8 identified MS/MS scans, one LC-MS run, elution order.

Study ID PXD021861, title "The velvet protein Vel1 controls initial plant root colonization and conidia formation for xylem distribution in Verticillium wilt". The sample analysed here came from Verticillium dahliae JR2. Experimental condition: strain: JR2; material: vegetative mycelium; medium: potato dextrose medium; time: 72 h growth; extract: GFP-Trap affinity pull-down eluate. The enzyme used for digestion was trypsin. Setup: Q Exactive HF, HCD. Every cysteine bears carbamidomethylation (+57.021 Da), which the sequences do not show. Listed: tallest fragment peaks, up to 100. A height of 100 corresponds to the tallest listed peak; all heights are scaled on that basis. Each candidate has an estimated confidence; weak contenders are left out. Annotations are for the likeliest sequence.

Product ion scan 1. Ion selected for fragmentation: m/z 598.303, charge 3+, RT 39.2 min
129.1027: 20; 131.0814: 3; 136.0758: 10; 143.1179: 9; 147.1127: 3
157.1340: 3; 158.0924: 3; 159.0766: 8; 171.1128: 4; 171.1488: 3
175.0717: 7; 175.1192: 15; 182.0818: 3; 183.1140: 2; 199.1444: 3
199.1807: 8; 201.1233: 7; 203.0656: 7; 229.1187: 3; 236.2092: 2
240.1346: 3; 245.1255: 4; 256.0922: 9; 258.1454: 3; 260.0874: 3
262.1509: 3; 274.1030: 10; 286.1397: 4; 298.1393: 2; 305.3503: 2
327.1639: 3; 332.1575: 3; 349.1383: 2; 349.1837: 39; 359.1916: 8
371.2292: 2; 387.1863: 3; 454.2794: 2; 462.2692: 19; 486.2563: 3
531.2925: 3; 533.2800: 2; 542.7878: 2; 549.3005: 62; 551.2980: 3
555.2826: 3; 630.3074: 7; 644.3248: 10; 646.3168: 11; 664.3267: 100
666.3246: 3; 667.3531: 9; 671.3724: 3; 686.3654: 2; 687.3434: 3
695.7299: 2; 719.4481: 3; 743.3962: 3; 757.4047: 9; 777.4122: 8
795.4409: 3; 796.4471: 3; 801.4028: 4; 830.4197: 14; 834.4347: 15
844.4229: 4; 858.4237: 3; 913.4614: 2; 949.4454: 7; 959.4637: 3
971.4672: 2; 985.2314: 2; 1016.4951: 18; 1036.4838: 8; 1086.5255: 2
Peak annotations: 664.3267 y6 | 549.3005 y5 | 349.1837 y3 | 462.2692 y4 | 1016.4951 b10 | 175.1192 y1 | 834.4347 y8 | 646.3168 y6-H2O | 644.3248 b6 | 274.1030 b3 | 757.4047 b7 | 143.1179 internal GL-CO | 256.0922 b3-H2O | 359.1916 a4 | 159.0766 b2 | 1036.4838 y10 | 777.4122 y7 | 203.0656 internal SD | 949.4454 y9 | 201.1233 internal IS | 175.0717 internal SS | 286.1397 internal DGL | 171.1128 internal GL | 245.1255 y2-NH3 | 131.0814 a2 | 387.1863 b4 | 262.1509 y2 | 158.0924 y1-NH3 | 332.1575 y3-NH3 | 229.1187 internal DI | 486.2563 internal DIKE | 959.4637 b9 | 258.1454 b5²⁺ | 666.3246 b13²⁺ | 260.0874 internal SDG | 531.2925 y5-H2O | 371.2292 internal IKE | 183.1140 internal IS-H2O
Call: ASDIKEISDGLDSLSSR
How sure: 0.99

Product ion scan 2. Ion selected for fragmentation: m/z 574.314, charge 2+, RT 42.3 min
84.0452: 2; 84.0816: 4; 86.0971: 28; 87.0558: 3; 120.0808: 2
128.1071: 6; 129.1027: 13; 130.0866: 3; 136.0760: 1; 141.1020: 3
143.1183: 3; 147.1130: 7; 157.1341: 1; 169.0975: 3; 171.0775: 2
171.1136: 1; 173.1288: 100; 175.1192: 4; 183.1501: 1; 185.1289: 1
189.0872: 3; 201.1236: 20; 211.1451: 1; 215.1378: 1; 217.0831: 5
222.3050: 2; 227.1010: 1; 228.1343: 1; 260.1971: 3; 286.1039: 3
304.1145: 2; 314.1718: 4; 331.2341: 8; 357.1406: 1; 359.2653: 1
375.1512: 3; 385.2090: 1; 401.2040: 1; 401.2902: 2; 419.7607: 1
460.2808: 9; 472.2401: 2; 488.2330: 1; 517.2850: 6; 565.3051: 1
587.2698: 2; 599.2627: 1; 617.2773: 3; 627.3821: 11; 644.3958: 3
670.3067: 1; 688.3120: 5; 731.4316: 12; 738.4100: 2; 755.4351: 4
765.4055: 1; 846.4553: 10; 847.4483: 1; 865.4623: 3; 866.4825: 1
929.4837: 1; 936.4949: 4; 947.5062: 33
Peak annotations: 173.1288 a2 | 947.5062 y9 | 86.0971 imm(L/I) | 201.1236 b2 | 129.1027 y1-H2O | 731.4316 y7 | 846.4553 y8 | 460.2808 y4 | 331.2341 y3 | 147.1130 y1 | 217.0831 internal TD | 84.0816 imm(K-NH3) | 314.1718 internal ALE | 644.3958 y6 | 260.1971 y2 | 375.1512 internal TDSA | 189.0872 internal TD-CO | 130.0866 y1-NH3 | 286.1039 internal TDS-H2O | 84.0452 imm(E-H2O) | 304.1145 internal TDS | 401.2040 internal SALE | 565.3051 parent-H2O²⁺ | 185.1289 internal AL | 385.2090 internal ALEA | 157.1341 internal AL-CO | 215.1378 internal IT
Call: SITDSALEALK
How sure: 0.99

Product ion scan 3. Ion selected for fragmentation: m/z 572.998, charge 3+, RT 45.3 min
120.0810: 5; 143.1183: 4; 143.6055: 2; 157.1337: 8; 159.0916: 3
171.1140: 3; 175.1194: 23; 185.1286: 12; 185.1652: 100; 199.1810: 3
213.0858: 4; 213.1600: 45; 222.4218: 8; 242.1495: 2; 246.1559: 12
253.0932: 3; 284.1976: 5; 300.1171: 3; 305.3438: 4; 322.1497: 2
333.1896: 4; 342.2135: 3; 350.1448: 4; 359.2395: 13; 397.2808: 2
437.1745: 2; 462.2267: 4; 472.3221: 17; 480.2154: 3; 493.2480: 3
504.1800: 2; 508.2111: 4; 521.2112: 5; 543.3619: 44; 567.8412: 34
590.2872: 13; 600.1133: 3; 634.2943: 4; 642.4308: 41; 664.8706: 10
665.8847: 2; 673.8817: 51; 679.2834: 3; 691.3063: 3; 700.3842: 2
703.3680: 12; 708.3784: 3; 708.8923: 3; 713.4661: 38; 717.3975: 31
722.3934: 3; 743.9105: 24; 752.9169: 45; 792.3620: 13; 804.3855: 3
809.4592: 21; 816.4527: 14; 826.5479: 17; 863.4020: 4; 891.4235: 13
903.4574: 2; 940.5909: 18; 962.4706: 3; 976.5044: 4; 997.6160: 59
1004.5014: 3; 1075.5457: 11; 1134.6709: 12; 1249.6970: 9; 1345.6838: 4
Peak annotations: 185.1652 a2 | 997.6160 y10 | 673.8817 y13²⁺ | 213.1600 b2 | 752.9169 y15²⁺ | 543.3619 y5 | 642.4308 y6 | 713.4661 y7 | 567.8412 y11²⁺ | 717.3975 y14²⁺ | 743.9105 y15-H2O²⁺ | 175.1194 y1 | 809.4592 y16²⁺ | 940.5909 y9 | 826.5479 y8 | 472.3221 y4 | 359.2395 y3 | 891.4235 b9 | 246.1559 y2 | 1134.6709 y11 | 185.1286 internal LA | 1075.5457 b11 | 664.8706 y13-H2O²⁺ | 1249.6970 y12 | 157.1337 internal LA-CO | 521.2112 internal PDHGN | 284.1976 b3 | 143.1183 internal AV-CO | 634.2943 internal PDHGNL | 350.1448 internal PDH | 213.0858 internal PD | 1004.5014 b10 | 300.1171 internal SPD | 253.0932 internal DH | 708.8923 y14-NH3²⁺ | 342.2135 y3-NH3 | 171.1140 internal AV | 437.1745 internal SPDH | 242.1495 internal AVA | 397.2808 internal VALL
Call: VLASPDHGNLAVALLAR
How sure: 0.99

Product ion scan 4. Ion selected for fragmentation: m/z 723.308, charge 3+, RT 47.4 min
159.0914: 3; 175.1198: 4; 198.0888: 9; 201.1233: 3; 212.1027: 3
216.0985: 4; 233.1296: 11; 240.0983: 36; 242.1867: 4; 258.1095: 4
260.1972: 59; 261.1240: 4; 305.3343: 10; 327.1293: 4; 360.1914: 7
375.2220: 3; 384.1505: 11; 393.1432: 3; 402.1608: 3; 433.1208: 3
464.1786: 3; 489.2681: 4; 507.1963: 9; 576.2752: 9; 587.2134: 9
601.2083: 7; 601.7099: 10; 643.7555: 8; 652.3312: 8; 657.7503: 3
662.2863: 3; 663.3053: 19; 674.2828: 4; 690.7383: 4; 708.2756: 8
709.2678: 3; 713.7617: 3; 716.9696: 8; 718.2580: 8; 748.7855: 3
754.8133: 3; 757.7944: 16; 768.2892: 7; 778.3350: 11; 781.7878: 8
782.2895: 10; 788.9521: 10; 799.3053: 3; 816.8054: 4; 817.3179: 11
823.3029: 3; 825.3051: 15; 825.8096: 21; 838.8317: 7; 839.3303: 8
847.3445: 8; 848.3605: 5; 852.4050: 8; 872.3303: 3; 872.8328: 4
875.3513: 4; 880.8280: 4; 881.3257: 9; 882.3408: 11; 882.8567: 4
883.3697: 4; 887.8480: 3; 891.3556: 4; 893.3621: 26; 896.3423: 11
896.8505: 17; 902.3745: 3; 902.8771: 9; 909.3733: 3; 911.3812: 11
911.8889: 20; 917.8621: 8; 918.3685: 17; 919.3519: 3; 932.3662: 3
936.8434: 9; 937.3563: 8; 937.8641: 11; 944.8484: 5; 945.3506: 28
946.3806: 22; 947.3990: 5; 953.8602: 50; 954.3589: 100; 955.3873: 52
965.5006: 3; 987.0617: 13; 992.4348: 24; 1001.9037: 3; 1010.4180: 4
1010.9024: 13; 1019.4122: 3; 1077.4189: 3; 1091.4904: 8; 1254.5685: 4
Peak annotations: 893.3621 y9 | 992.4348 y10 | 663.3053 y7 | 778.3350 y8 | 817.3179 b8 | 576.2752 y6 | 1091.4904 y11 | 718.2580 b7 | 1254.5685 y12 | 175.1198 y1 | 875.3513 y9-H2O | 433.1208 b4 | 799.3053 b8-H2O | 1077.4189 b10
Call: SDDDLGDVPYVVDDSGSGAER
How sure: 0.90

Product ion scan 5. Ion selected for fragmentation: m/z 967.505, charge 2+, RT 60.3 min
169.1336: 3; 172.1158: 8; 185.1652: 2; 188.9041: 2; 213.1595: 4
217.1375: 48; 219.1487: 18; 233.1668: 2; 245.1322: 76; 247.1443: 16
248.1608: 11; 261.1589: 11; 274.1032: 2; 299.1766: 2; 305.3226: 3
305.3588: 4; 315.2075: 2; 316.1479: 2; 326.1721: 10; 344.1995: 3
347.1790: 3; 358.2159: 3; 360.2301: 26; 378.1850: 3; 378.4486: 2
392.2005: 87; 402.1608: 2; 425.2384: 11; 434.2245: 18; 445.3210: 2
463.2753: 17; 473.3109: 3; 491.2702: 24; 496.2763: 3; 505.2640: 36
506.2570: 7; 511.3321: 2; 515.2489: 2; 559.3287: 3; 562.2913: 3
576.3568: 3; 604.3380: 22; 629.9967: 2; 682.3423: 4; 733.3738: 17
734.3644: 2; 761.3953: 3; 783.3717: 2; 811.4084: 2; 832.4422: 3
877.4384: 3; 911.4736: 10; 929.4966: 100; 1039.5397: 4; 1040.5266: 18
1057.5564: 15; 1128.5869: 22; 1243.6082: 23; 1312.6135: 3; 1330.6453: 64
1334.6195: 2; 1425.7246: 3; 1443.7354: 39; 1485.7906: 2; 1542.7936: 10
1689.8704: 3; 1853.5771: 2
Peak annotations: 929.4966 y9 | 392.2005 b3 | 245.1322 b2 | 217.1375 a2 | 1443.7354 y14 | 505.2640 y5 | 360.2301 internal LFV | 491.2702 b4 | 1243.6082 y12 | 604.3380 y6 | 1128.5869 y11 | 219.1487 internal FV-CO | 434.2245 y4 | 1040.5266 y10-NH3 | 733.3738 y7 | 463.2753 a4 | 247.1443 internal FV | 1057.5564 y10 | 261.1589 internal LF | 248.1608 y2 | 425.2384 internal PVEV | 911.4736 y9-H2O | 1542.7936 y15 | 326.1721 internal PVE | 213.1595 internal VL | 1039.5397 y10-H2O | 496.2763 internal PVEVA | 832.4422 y8 | 473.3109 internal LFVL | 1689.8704 y16 | 1425.7246 y14-H2O | 185.1652 internal VL-CO | 274.1032 internal SDA | 316.1479 internal LSD | 402.1608 internal SDAQ | 233.1668 internal LF-CO
Call: MLFVLSDAQPVEVAGETK
How sure: 0.99

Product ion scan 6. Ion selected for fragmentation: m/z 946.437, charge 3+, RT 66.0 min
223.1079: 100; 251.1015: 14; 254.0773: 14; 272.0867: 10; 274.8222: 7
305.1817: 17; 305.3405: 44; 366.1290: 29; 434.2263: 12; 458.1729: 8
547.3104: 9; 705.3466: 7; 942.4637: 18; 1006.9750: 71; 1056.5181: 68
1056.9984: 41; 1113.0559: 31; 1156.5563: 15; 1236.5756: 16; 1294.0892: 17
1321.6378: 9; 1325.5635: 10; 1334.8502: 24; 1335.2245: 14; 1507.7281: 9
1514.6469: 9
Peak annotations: 223.1079 a2 | 1006.9750 y17²⁺ | 1056.5181 y18²⁺ | 1113.0559 y19²⁺ | 366.1290 b3 | 942.4637 y16²⁺ | 305.1817 y3 | 1294.0892 y22²⁺ | 1236.5756 y21²⁺ | 1156.5563 y20²⁺ | 251.1015 b2 | 434.2263 y4 | 1507.7281 y12 | 547.3104 y5
Call: SYDCSLVESTTSWLFDRNEIEGTK
How sure: 0.90

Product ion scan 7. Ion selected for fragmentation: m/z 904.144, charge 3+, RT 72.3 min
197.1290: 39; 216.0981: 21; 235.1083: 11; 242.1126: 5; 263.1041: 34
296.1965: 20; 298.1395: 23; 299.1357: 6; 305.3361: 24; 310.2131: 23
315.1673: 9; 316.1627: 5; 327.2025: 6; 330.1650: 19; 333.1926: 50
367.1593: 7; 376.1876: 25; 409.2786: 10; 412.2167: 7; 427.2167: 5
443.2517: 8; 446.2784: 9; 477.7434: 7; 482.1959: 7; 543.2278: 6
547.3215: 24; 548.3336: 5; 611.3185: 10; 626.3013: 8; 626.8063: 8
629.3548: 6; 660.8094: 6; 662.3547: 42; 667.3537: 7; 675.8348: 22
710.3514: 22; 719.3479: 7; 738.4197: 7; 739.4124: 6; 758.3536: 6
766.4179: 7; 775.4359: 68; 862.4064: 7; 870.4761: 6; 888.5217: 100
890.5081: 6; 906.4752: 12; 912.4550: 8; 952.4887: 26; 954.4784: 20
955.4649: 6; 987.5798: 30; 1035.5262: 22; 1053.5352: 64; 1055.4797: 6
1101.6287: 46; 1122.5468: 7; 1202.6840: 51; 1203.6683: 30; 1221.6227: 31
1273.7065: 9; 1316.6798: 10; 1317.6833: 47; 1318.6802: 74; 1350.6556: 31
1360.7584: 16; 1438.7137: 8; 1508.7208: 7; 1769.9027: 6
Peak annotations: 888.5217 y7 | 775.4359 y6 | 1053.5352 b10 | 1202.6840 y10 | 333.1926 y2 | 1101.6287 y9 | 662.3547 y5 | 197.1290 b2 | 1221.6227 b12 | 1350.6556 b13 | 987.5798 y8 | 952.4887 b9 | 547.3215 y4 | 310.2131 internal PVL | 298.1395 internal PAE | 710.3514 b14-H2O²⁺ | 1035.5262 b10-H2O | 675.8348 b13²⁺ | 216.0981 internal TN | 296.1965 b3 | 330.1650 internal LDT | 1360.7584 y12 | 409.2786 b4 | 611.3185 b12²⁺ | 446.2784 y3 | 1273.7065 y11 | 315.1673 internal TNV | 443.2517 internal LLDT | 862.4064 b17²⁺ | 667.3537 internal PVLYGH | 766.4179 b7 | 719.3479 b14²⁺ | 1508.7208 b15 | 327.2025 internal NVL | 629.3548 b6 | 316.1627 y2-NH3
Call: VPVLYGHADTPAESATNVLLDTLWK
How sure: 0.99

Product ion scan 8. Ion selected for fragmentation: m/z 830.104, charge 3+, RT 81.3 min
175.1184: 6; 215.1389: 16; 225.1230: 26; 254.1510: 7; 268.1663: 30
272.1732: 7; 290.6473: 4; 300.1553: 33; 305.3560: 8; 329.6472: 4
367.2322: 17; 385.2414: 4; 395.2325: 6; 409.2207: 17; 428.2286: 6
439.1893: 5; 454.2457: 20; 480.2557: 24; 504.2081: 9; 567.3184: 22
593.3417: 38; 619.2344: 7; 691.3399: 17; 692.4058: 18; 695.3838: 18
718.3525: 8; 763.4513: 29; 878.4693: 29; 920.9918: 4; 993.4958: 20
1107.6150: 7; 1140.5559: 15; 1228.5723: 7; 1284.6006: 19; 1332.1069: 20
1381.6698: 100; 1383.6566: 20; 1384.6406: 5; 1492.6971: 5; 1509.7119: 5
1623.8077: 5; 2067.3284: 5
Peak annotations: 1381.6698 y13 | 593.3417 y5 | 300.1553 b3 | 268.1663 internal GIP | 763.4513 y7 | 878.4693 y8 | 225.1230 b2-H2O | 480.2557 y4 | 993.4958 y9 | 454.2457 internal PAVW | 692.4058 y6 | 695.3838 internal PAVWLQ | 409.2207 y3 | 691.3399 y13²⁺ | 215.1389 a2 | 1140.5559 y10 | 504.2081 internal PGSFD | 1107.6150 b10 | 619.2344 internal PGSFDD | 175.1184 y1 | 395.2325 b4-H2O | 428.2286 internal WLQ | 1509.7119 y14 | 1492.6971 y14-NH3
Call: ELGIPAVWLQPGSFDDAVIAYAR
How sure: 0.99